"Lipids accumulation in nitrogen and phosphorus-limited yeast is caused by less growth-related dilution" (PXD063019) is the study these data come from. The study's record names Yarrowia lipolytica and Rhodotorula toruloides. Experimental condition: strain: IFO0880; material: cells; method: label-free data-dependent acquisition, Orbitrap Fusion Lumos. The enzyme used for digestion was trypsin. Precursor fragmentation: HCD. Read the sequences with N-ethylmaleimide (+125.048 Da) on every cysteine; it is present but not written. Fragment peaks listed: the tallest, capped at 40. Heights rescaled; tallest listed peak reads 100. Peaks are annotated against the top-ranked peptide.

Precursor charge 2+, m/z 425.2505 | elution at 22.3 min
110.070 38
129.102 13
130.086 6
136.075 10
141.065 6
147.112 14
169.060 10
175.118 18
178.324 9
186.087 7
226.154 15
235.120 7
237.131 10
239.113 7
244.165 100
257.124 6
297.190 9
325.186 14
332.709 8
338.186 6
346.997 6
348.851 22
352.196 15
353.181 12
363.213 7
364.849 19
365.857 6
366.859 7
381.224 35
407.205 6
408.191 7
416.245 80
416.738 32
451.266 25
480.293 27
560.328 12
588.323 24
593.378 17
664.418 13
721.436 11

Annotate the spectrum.
147.112  y1 +K
244.165  y2 +P
381.224  y3 +H
480.293  y4 +V
593.378  y5 +L
297.190  y5^2+
664.418  y6 +A
332.709  y6^2+
721.436  y7 +G
186.087  b2 +QG
257.124  b3 +A
352.196  b7^2+
129.102  y1-H2O
130.086  y1-NH3
226.154  y2-H2O
363.213  y3-H2O
169.060  b2-NH3
239.113  b3-H2O
353.181  b4-NH3
451.266  b5-H2O
588.323  b6-H2O
416.245  precursor-H2O^2+
416.738  precursor-NH3^2+
235.120  HP internal
110.070  imm(H)

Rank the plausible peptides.
  QGALVHPK - 99%

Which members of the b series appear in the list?
b2, b3 and b7.

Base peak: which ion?
The peak at m/z 244.165 comes from y2, that is, the last 2 residues (PK), charge 1+.

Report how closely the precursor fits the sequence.
That is an error of -0.5 ppm, since the calculated m/z is 425.2507.

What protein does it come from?
Eukaryotic translation initiation factor 6 (FGENESH: predicted gene_11.336, A0A061B3S8, Rhodotorula toruloides), residues 158 to 165.